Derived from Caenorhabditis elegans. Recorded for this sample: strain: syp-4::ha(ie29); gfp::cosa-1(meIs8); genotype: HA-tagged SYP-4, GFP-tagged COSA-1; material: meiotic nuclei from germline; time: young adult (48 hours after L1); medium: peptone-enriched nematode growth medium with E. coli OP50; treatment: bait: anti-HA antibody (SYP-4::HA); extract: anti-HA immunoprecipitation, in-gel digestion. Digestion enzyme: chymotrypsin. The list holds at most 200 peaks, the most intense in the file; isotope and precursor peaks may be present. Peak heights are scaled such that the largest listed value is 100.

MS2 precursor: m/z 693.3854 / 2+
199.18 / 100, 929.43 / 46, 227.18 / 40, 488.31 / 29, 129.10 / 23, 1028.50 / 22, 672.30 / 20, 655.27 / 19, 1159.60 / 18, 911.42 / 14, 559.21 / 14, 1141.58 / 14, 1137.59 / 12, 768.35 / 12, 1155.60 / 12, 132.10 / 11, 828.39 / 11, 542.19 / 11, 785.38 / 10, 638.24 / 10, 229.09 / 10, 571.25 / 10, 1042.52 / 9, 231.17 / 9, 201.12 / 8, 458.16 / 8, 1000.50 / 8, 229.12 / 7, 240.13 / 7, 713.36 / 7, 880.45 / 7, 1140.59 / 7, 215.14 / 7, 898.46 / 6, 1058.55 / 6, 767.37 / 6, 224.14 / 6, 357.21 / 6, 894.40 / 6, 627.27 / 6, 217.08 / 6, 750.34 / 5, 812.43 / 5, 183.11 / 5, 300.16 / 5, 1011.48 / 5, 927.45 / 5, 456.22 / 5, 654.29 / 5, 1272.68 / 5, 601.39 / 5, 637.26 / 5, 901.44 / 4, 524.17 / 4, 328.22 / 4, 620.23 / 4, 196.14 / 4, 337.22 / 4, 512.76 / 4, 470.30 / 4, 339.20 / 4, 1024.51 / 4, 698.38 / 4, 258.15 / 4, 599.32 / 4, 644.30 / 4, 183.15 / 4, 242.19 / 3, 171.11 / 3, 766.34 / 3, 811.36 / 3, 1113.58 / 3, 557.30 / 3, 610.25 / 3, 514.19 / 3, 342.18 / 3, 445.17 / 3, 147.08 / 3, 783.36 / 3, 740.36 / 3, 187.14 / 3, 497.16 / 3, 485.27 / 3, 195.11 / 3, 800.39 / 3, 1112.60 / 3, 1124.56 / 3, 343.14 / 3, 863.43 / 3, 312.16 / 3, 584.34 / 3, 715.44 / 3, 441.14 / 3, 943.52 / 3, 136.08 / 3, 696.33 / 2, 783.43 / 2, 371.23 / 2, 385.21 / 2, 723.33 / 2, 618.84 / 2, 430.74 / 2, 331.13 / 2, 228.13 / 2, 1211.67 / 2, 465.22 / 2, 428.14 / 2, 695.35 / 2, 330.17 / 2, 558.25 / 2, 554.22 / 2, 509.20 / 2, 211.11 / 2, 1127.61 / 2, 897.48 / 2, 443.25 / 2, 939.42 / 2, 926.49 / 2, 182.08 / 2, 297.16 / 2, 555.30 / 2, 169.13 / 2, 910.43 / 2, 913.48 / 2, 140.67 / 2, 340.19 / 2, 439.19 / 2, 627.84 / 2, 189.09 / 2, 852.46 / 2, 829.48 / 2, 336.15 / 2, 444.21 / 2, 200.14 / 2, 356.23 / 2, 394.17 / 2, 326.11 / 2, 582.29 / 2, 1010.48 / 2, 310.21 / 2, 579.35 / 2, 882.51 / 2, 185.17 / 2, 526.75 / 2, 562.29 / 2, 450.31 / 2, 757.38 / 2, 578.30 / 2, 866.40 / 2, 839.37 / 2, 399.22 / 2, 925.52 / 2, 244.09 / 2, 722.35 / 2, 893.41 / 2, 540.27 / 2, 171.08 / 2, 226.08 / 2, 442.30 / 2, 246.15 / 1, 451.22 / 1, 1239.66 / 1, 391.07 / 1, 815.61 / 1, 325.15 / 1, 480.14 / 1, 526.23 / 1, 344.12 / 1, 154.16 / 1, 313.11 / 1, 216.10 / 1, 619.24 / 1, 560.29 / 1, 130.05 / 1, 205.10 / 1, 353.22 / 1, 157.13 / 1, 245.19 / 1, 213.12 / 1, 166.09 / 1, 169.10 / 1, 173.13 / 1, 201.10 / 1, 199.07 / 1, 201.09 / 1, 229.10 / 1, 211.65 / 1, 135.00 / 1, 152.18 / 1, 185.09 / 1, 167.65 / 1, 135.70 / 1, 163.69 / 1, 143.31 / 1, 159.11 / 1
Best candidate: ILTDNNNIKEVL (99%)
Molecular formula: C60H104N16O21
Calculated mass: 1384.7562 Da
Precursor mass error: +0.0 ppm
Intensity explained: 40%
Bond coverage: 10 of 11
Source protein: Lysine--tRNA ligase (kars-1, Q22099)
Taxon: Caenorhabditis elegans
Neutral mass: 1384.756 Da
Peptide ends: one end was not made by the enzyme
Assigned peaks: 132.10 [y1]; 231.17 [y2]; 488.31 [y4]; 601.39 [y5]; 715.44 [y6]; 829.48 [y7]; 943.52 [y8]; 1058.55 [y9]; 1159.60 [y10]; 1272.68 [y11]; 227.18 [b2]; 328.22 [b3]; 443.25 [b4]; 557.30 [b5]; 785.38 [b7]; 898.46 [b8]; 1155.60 [b10]; 578.30 [b10(2+)]; 627.84 [b11(2+)]; 470.30 [y4-H2O]; 925.52 [y8-H2O]; 926.49 [y8-NH3]; 1141.58 [y10-H2O]; 310.21 [b3-H2O]; 540.27 [b5-NH3]; 767.37 [b7-H2O]; 768.35 [b7-NH3]; 880.45 [b8-H2O]; 1137.59 [b10-H2O]; 618.84 [b11-H2O(2+)]; 199.18 [a2]; 757.38 [a7]; 1127.61 [a10]; 312.16 [int LTD-H2O]; 313.11 [int TDN-H2O]; 330.17 [int LTD]; 331.13 [int TDN]; 339.20 [int KEV-H2O]; 342.18 [int NNI]; 343.14 [int NNN]; 344.12 [int DNN]; 353.22 [int IKE-H2O]; 356.23 [int NIK]; 357.21 [int KEV]; 371.23 [int IKE]; 444.21 [int LTDN]; 445.17 [int TDNN]; 456.22 [int NNNI]; 458.16 [int DNNN]; 485.27 [int NIKE]